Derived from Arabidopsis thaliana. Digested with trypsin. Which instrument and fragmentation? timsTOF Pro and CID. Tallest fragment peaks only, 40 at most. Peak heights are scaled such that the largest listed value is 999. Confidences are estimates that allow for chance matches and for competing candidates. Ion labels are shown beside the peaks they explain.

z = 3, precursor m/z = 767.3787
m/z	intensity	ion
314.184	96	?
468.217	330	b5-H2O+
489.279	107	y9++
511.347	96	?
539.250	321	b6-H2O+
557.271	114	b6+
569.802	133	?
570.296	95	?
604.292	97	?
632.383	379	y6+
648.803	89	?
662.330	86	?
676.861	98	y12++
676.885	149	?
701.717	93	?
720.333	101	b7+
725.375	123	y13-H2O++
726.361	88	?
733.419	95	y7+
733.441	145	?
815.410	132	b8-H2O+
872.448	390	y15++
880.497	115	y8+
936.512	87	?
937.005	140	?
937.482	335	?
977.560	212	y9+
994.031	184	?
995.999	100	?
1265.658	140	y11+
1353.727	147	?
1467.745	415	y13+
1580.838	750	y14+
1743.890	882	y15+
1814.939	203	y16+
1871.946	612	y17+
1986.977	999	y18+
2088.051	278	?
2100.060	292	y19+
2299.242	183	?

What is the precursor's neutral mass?
The calculation (m/z − 1.00728) × 3 returns 2299.114 Da.

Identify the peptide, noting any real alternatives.
* EAIDGAYIDSKC(cam)PFTGTVSIR (0.99)